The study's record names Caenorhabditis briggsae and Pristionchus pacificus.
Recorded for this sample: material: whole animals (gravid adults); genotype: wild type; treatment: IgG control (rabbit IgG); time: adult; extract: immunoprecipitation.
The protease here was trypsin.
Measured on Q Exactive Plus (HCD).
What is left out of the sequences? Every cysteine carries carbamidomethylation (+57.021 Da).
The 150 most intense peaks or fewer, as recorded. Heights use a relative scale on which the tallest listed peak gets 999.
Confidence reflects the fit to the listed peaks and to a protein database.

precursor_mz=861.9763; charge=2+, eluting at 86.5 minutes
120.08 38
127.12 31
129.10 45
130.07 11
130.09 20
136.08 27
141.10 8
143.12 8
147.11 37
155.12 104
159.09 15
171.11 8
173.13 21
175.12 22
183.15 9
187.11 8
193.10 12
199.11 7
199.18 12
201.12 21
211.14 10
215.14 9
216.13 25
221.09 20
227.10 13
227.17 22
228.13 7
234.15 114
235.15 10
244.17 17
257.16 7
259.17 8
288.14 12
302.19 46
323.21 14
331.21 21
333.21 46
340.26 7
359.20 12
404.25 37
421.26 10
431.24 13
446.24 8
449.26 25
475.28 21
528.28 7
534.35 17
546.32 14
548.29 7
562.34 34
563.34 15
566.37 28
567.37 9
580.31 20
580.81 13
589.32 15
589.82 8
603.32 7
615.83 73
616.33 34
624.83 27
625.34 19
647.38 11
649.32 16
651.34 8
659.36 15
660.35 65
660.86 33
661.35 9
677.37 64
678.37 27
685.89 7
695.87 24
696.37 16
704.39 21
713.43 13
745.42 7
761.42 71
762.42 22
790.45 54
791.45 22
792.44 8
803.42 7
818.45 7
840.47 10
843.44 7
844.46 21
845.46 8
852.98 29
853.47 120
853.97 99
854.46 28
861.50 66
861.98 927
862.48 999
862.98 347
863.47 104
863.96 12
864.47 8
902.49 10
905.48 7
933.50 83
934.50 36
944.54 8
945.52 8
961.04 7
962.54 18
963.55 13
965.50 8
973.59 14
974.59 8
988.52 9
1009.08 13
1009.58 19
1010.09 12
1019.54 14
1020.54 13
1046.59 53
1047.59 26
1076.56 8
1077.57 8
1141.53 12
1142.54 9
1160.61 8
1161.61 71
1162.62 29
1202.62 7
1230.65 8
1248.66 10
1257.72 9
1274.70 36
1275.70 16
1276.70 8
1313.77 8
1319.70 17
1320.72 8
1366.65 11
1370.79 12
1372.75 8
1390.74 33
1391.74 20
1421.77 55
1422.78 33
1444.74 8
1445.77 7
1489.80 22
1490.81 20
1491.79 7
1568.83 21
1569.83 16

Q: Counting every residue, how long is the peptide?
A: 17 residues long.

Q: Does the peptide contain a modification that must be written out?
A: Yes, the peptide is modified: an acetaldehyde adduct on the N-terminus.

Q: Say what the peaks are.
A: F immonium at 120.08, a1 at 127.12, y1-H2O at 129.10, y1-NH3 at 130.09, int(AV-CO) at 143.12, y1 at 147.11, b1 at 155.12, int(AV) at 171.11, int(VS) at 187.11, y2-H2O at 216.13, y2 at 234.15, y2 13C at 235.15, b2 at 302.19, y3 at 333.21, y4 at 404.25, a3 at 421.26, b3-H2O at 431.24, b3 at 449.26, y5 at 475.28, a4 at 534.35, y6 at 546.32, b4 at 562.34, b4 13C at 563.34, b11-H2O 2+ at 580.31, b11-H2O 2+ 13C at 580.81, b11 2+ at 589.32, b11 2+ 13C at 589.82, b12-H2O 2+ at 615.83, b12-H2O 2+ 13C at 616.33, b12 2+ at 624.83, b12 2+ 13C at 625.34, y7 at 647.38, b13-H2O 2+ at 651.34, b5-H2O at 659.36, b13 2+ at 660.35, b13 2+ 13C at 660.86, b13 2+ 13C2 at 661.35, b5 at 677.37, b5 13C at 678.37, b14 2+ at 695.87, b14 2+ 13C at 696.37, y8 at 704.39, b15 2+ at 745.42, y9 at 761.42, y9 13C at 762.42, b6 at 790.45, b6 13C at 791.45, b7-NH3 at 844.46, b7-NH3 13C at 845.46, parent-H2O 2+ at 852.98, parent-NH3 2+ at 853.47, parent-NH3 2+ 13C at 853.97, parent-NH3 2+ 13C2 at 854.46, parent 2+ at 861.98, parent 2+ 13C at 862.48, parent 2+ 13C2 at 862.98, parent 2+ 13C3 at 863.47, y11 at 933.50, y11 13C at 934.50, b8-NH3 at 945.52, b8 at 962.54, y12 at 1046.59, y12 13C at 1047.59, b11-NH3 at 1160.61, y13 at 1161.61, y13 13C at 1162.62, b12-H2O at 1230.65, b12 at 1248.66, y14 at 1274.70, y14 13C at 1275.70, y14 13C2 at 1276.70, b13 at 1319.70, b14 at 1390.74, b14 13C at 1391.74, y15 at 1421.77, y15 13C at 1422.78, b15 at 1489.80, b15 13C at 1490.81, y16 at 1568.83, y16 13C at 1569.83

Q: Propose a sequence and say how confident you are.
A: (+26.02)-KFFLDLATGGTAAAVSK
Match probability: 0.90

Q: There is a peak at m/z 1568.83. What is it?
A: The ion y16 accounts for m/z 1568.83: the last 16 residues (FFLDLATGGTAAAVSK), charge 1+.

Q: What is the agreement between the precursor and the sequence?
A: Since the calculated m/z is 861.9749, the error works out to +1.6 ppm.

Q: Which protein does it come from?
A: ADP/ATP translocase (WBGene00278440, A0A454Y0P1, Pristionchus pacificus), residues 12 to 28 (not unique: other genes encoding it, 1).

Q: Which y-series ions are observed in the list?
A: y1, y2, y3, y4, y5, y6, y7, y8, y9, y11, y12, y13, y14, y15 and y16.